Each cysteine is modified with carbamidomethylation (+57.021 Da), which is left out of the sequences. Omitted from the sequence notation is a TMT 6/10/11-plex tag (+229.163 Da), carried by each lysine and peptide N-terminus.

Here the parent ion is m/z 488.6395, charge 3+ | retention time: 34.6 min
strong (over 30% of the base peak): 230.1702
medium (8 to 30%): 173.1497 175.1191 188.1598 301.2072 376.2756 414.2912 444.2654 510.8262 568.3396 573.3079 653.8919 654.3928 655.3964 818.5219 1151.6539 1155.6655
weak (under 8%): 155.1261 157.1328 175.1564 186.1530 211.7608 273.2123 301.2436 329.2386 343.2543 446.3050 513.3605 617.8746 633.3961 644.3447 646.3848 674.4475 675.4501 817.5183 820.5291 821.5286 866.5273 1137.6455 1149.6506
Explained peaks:
376.2756 → y1 +K
446.3050 → y4²⁺ +ASK
510.8262 → y5²⁺ +E
568.3396 → y6²⁺ +D
329.2386 → b1 +V
444.2654 → b2 +D
573.3079 → b3 +E
644.3447 → b4 +A
301.2436 → a1
230.1702 → whole tag
Sequences that fit:
1. VDEASKK: firm, 99%
Formula: C56[13C]12H117N12[15N]3O19; Cleavages seen: 5 of 6; Protein match: Small ribosomal subunit protein uS9 (Rps16, P14131); Protein positions: 100-106; Neutral mass: 1462.897 Da; Termini: one end was not made by the enzyme; Order taken from the database: S5-K6

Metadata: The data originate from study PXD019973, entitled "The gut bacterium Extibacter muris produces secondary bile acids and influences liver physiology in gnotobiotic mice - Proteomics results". Taxon: Mus musculus. Sample conditions: material: liver. The protease here was trypsin. Mass spectrometer used: Q Exactive HF.